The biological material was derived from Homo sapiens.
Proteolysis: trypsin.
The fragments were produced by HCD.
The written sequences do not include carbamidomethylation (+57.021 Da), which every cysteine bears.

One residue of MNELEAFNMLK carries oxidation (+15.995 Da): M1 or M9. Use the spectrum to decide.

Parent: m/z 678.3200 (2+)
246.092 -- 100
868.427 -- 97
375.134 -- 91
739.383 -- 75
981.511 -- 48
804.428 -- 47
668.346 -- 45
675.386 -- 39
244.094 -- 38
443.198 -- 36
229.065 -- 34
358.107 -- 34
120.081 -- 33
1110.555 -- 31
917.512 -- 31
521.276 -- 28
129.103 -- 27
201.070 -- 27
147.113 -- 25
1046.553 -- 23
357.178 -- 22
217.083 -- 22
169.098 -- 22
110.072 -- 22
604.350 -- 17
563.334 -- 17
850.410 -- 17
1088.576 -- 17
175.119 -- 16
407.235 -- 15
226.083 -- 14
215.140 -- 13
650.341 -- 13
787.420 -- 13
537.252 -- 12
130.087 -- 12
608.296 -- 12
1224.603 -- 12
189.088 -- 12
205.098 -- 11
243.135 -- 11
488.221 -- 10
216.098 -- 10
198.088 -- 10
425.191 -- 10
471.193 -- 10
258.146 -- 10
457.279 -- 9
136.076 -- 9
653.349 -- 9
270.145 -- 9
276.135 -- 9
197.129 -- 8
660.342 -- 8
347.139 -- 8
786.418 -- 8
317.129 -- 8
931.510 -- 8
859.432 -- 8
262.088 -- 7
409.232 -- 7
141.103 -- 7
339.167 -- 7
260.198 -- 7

The signal assigned to b2 at 246.092, b3 at 375.134 and y7 at 868.427 is compatible with M9 and not with M1. The modification lies on M9, hence MNELEAFNM[+15.9949]LK.

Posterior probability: 90%
Assigned peaks:
147.113  y1
260.198  y2
407.235  y3
521.276  y4
668.346  y5
739.383  y6
868.427  y7
981.511  y8
1110.555  y9
1224.603  y10
246.092  b2
375.134  b3
488.221  b4
129.103  y1-H2O
130.087  y1-NH3
457.279  y4-CH4SO
604.350  y5-CH4SO
675.386  y6-CH4SO
804.428  y7-CH4SO
850.410  y7-H2O
917.512  y8-CH4SO
1046.553  y9-CH4SO
229.065  b2-NH3
358.107  b3-NH3
471.193  b4-NH3
347.139  a3
215.140  internal EL-CO
216.098  internal NE-CO
226.083  internal NE-H2O
243.135  internal EL
244.094  internal NE
262.088  internal NM[+15.9949]
339.167  internal NEL-H2O
357.178  internal NEL
120.081  Imm-F